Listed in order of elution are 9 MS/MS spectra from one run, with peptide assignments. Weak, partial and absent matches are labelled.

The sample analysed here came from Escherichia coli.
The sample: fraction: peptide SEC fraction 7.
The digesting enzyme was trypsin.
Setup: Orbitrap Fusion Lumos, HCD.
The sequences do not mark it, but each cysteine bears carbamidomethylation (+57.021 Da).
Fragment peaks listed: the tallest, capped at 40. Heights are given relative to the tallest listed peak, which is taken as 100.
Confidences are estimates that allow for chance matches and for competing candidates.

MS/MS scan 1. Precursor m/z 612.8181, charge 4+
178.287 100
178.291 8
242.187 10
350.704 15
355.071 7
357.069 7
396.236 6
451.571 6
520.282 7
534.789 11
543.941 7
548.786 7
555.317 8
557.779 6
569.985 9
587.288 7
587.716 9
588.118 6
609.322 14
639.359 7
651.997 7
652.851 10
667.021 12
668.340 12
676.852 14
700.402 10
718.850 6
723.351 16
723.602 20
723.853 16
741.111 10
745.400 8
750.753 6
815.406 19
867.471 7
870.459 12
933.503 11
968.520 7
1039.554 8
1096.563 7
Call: VMIHQPLGGYQGQATDIE(me)IHAR 0.35; or none of these 0.65
Annotated peaks:
  451.57 y(12)^3+
  520.28 y(9)^2+
  543.94 y(15)^3+
  548.79 b(10)^2+
  609.32 b(5)
  639.36 y(5)
  668.34 y(12)-NH3^2+
  676.85 y(12)^2+
  815.41 y(15)^2+
  867.47 y(7)
  933.50 b(9)
  968.52 y(8)
  1039.55 y(9)
  1096.56 b(10)

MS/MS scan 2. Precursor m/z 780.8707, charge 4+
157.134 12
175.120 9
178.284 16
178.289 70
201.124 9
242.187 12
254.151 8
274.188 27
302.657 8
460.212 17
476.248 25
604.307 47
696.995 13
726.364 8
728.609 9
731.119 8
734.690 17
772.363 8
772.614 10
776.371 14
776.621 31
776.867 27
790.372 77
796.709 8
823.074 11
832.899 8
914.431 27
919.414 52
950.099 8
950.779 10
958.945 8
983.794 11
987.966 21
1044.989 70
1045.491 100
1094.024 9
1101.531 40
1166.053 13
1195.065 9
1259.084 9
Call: unidentified

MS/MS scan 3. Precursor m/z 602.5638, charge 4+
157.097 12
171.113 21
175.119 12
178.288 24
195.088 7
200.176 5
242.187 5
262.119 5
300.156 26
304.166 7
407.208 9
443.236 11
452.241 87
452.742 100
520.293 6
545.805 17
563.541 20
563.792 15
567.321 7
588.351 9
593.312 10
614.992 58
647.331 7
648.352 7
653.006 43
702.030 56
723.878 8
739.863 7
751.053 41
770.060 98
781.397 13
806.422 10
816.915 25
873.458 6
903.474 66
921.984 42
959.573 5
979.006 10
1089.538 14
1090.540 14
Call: VGFFNPIASE(me)KEEGTRLDLDR 0.10; or VGFFNPIASEKE(me)EGTRLDLDR 0.10; or VGFFNPIASEKEE(me)GTRLDLDR 0.10; or none of these 0.70
These differ only in where the modification sits.
Annotated peaks (first sequence):
  157.10 b(2)
  175.12 y(1)
  262.12 internal FN
  304.17 b(3)
  563.54 y(19)^4+
  563.79 y(19)^4+ isotope
  614.99 y(16)^3+
  653.01 y(17)^3+
  702.03 y(18)^3+
  751.05 y(19)^3+
  770.06 y(20)^3+
  781.40 y(13)^2+
  816.92 y(14)^2+
  873.46 y(15)^2+
  921.98 y(16)^2+
  979.01 y(17)^2+

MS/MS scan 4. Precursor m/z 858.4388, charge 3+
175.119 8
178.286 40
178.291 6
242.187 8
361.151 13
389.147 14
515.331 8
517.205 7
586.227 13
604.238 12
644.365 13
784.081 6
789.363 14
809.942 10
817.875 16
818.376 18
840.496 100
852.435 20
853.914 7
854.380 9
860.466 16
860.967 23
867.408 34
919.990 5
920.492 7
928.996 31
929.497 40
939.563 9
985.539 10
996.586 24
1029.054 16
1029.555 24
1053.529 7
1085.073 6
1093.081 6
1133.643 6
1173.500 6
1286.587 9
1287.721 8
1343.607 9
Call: AN(-nh3)GYQSLHTSMIGPHGVPVEVQIR 0.70; or none of these 0.30
Annotated peaks:
  175.12 y(1)
  361.15 a(4)
  389.15 b(4)
  515.33 y(4)
  517.21 b(5)
  586.23 b(6)-H2O
  604.24 b(6)
  789.36 b(15)^2+
  809.94 y(15)^2+
  817.88 b(16)^2+
  818.38 b(16)^2+ isotope
  840.50 y(7)
  852.44 precursor-H2O^3+
  854.38 b(8)
  860.47 y(16)^2+
  860.97 y(16)^2+ isotope
  867.41 b(17)^2+
  919.99 y(17)-H2O^2+
  920.49 y(17)-H2O^2+ isotope
  929.00 y(17)^2+
  929.50 y(17)^2+ isotope
  939.56 y(8)
  985.54 y(18)^2+
  996.59 y(9)
  1029.05 y(19)^2+
  1029.56 y(19)^2+ isotope
  1093.08 y(20)^2+
  1133.64 y(10)
  1173.50 b(11)
  1286.59 b(12)
  1287.72 y(12)
  1343.61 b(13)

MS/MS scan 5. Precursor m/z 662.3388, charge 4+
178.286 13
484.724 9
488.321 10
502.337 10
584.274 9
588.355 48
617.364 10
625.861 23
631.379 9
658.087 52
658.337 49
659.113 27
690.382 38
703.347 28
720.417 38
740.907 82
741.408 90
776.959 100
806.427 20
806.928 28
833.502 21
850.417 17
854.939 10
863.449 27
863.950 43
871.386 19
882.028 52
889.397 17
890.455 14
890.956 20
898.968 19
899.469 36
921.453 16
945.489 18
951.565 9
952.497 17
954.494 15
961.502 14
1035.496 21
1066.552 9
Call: SKLENMFANMTEGE(me)VHEVNIVLK 0.35; or none of these 0.65
Annotated peaks:
  625.86 y(11)^2+
  658.09 precursor-NH3^4+
  658.34 precursor-NH3^4+ isotope
  690.38 y(12)^2+
  703.35 b(6)
  740.91 y(13)^2+
  741.41 y(13)^2+ isotope
  806.43 y(14)^2+
  806.93 y(14)^2+ isotope
  850.42 b(7)
  854.94 y(15)-NH3^2+
  863.45 y(15)^2+
  863.95 y(15)^2+ isotope
  890.46 y(16)-NH3^2+
  890.96 y(16)-NH3^2+ isotope
  898.97 y(16)^2+
  899.47 y(16)^2+ isotope
  921.45 b(8)
  951.57 y(8)
  1035.50 b(9)

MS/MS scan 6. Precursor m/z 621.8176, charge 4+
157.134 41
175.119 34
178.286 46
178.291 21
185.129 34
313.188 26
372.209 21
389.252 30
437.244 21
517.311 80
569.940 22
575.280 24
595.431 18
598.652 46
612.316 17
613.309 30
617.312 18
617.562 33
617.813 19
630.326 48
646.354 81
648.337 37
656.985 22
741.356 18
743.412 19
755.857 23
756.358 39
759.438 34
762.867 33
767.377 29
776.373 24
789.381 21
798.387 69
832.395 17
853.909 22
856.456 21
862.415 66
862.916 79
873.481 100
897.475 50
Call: LAQFTSLQADLENGVNLEQTIR, carrying an aluminium ion in place of three protons (+23.958 Da) at an undetermined site 0.90
Annotated peaks:
  157.13 a(2)
  175.12 y(1)
  185.13 b(2)
  313.19 b(3)
  389.25 y(3)
  437.24 y(7)^2+
  517.31 y(4)
  617.31 precursor-H2O^4+
  617.56 precursor-NH3^4+
  617.81 precursor-NH3^4+ isotope
  630.33 b(6)-H2O
  646.35 y(5)
  648.34 b(6)
  743.41 b(7)-H2O
  759.44 y(6)
  762.87 y(13)^2+
  789.38 y(14)-H2O^2+
  798.39 y(14)^2+
  853.91 y(15)-NH3^2+
  856.46 y(7)-NH3
  862.42 y(15)^2+
  862.92 y(15)^2+ isotope
  873.48 y(7)

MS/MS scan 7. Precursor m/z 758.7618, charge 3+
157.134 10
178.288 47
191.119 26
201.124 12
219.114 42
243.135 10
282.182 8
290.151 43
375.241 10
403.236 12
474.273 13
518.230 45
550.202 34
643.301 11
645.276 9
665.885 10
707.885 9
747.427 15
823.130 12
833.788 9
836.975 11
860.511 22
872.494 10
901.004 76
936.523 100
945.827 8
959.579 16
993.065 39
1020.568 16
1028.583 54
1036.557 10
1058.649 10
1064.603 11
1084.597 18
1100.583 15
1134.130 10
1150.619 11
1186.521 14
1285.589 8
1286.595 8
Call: FAALAGAIDEEKVVLE(me)SLGSIK 0.35; or none of these 0.65
Annotated peaks:
  191.12 a(2)
  201.12 internal SL
  219.11 b(2)
  290.15 b(3)
  375.24 a(4)
  403.24 b(4)
  474.27 b(5)
  707.89 b(14)^2+
  747.43 y(7)
  836.98 y(15)^2+
  860.51 y(8)
  872.49 y(16)^2+
  901.00 y(17)^2+
  936.52 y(18)^2+
  959.58 y(9)
  993.07 y(19)^2+
  1028.58 y(20)^2+
  1058.65 y(10)

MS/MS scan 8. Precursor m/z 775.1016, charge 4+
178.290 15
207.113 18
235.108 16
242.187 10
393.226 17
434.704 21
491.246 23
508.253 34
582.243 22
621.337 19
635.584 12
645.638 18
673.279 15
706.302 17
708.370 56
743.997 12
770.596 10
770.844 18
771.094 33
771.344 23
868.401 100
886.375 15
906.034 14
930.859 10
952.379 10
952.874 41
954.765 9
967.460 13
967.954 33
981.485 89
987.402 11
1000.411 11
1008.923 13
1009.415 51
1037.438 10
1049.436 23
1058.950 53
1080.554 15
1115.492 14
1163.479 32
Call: YAEAQHDAYNPFDTEQLVICSLDFAR + an aluminium ion in place of three protons (+23.958 Da) (site open) 0.40; or none of these 0.60
Annotated peaks:
  207.11 a(2)
  235.11 b(2)
  393.23 y(3)
  434.70 y(7)^2+
  491.25 y(8)^2+
  508.25 y(4)
  582.24 b(10)^2+
  621.34 y(5)
  708.37 y(6)
  770.60 precursor-H2O^4+
  770.84 precursor-NH3^4+
  771.09 precursor-NH3^4+ isotope
  771.34 precursor-NH3^4+ 2nd isotope
  868.40 y(7)
  886.38 b(8)
  952.87 b(16)^2+
  967.95 y(16)^2+
  981.49 y(8)
  1000.41 b(17)-H2O^2+
  1009.42 b(17)^2+
  1049.44 b(9)
  1058.95 b(18)^2+
  1080.55 y(9)
  1115.49 b(19)^2+
  1163.48 b(10)

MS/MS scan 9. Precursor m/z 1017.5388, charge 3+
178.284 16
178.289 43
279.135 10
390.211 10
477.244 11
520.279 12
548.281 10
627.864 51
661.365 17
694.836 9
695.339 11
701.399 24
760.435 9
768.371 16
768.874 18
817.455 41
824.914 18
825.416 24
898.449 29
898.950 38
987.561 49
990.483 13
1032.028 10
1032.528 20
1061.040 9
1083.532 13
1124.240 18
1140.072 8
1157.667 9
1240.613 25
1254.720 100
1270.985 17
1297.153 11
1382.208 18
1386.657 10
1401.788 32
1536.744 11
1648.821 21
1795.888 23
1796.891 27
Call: DKIYPIAQCNNAFIFPGIGLGVIASGASR via the M+1 peak 0.90
Annotated peaks:
  390.21 y(4)
  477.24 y(5)
  520.28 b(4)
  548.28 y(6)
  627.86 y(14)^2+
  661.37 y(7)
  694.84 b(12)^2+
  695.34 b(12)^2+ isotope
  701.40 y(15)^2+
  760.44 y(8)
  768.37 b(13)^2+
  768.87 b(13)^2+ isotope
  817.46 y(9)
  824.91 b(14)^2+
  825.42 b(14)^2+ isotope
  898.45 b(15)^2+
  898.95 b(15)^2+ isotope
  987.56 y(11)
  1032.03 b(18)^2+
  1032.53 b(18)^2+ isotope
  1157.67 y(13)
  1254.72 y(14)
  1401.79 y(15)
  1648.82 b(14)
  1795.89 b(15)
  1796.89 b(15) isotope